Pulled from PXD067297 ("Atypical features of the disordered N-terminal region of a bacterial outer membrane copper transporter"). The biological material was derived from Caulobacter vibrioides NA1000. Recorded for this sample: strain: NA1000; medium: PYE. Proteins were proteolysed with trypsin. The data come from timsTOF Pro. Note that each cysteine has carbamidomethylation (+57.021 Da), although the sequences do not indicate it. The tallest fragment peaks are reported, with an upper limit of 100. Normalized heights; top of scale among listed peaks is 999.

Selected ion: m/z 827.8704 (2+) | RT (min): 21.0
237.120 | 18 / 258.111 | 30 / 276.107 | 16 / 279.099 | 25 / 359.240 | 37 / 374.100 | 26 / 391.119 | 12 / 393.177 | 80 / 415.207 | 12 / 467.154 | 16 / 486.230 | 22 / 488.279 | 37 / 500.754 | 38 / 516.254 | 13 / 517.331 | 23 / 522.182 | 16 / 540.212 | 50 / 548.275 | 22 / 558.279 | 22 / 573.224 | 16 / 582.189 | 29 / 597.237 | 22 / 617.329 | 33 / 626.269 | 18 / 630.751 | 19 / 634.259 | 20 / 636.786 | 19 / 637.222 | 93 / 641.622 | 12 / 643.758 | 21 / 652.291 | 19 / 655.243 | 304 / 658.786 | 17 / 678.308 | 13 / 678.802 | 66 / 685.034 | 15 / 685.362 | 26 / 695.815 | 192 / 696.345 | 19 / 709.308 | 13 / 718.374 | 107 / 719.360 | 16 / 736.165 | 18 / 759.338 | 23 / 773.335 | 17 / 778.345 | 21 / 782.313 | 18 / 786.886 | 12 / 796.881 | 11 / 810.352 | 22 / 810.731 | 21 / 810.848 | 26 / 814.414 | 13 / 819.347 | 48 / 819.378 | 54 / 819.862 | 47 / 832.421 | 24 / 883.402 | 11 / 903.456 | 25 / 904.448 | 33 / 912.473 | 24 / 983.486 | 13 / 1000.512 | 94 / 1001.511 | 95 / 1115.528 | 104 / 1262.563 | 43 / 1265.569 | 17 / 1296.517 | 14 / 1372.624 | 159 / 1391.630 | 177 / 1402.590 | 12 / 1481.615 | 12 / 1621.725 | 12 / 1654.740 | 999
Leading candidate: TYQM[Oxidation]DPANTEEAIR 99%
Elemental formula: C68H107N19O27S
Mass error: -2.5 ppm
Intensity explained: 69%
Bond coverage: 10 of 13
Source protein: Delta-aminolevulinic acid dehydratase (CCNA_01409, A0A0H3C809)
Protein positions: 229-242
Stretches of unproven order: T1-Y2, A12-R14
Identified fragments:
a2	237.120
y3	359.240
b3	393.177
y4	488.279
y9 2+	500.754
b4	540.212
y10 2+	558.279
y5	617.329
b5-H2O	637.222
b5	655.243
y12 2+	695.815
y6	718.374
y7-H2O	814.414
precursor-NH3 2+	819.347
y7	832.421
y8	903.456
y9-NH3	983.486
y9	1000.512
y9 M+1	1001.511
y10	1115.528
y11	1262.563
b11	1296.517
y12-H2O	1372.624
precursor	1654.740